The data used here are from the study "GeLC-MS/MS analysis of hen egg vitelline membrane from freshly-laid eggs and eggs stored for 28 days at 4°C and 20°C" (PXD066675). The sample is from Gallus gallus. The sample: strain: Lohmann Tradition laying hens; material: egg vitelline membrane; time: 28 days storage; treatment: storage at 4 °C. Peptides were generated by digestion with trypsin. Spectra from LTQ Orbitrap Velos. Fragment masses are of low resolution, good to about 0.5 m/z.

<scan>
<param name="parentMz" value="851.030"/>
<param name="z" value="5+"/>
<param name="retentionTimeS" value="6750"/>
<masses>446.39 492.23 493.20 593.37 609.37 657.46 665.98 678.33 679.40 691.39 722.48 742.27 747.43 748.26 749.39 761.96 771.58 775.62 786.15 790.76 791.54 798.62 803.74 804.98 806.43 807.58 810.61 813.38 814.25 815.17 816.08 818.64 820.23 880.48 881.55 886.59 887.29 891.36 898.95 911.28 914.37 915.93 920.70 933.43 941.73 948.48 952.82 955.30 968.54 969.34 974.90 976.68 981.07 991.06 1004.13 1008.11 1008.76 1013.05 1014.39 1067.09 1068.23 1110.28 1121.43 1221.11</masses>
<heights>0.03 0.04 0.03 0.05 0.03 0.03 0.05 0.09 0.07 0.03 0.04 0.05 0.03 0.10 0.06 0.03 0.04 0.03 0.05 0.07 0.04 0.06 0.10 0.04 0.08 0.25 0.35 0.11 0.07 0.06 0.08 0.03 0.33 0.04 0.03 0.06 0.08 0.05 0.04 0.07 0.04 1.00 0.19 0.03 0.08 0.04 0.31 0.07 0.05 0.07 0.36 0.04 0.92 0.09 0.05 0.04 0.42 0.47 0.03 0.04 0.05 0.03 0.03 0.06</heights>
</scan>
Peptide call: GFQIM[Oxidation]PHVQYIYTEASESLC[Carbamidomethyl]GVKLEVNKYQYLITGR, probability 90%
Modifications: oxidation on M5 and carbamidomethylation on C20 | Chemical formula: C192H296N48O57S2 | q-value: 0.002 | Source protein: Metalloproteinase inhibitor 3 (TIMP3, P26652) | Position in protein: 73-108 | Taxon: Gallus gallus | Residues whose order the peaks leave open: G1-M5, P6-I11, Y12-A15, E17-E25, V26-Q30, Y31-R36
Assignments: b5 = 593.37; y11^2 = 678.33; y6 = 722.48; y21^3 = 820.23; b16^2 = 941.73; y25^3 = 974.90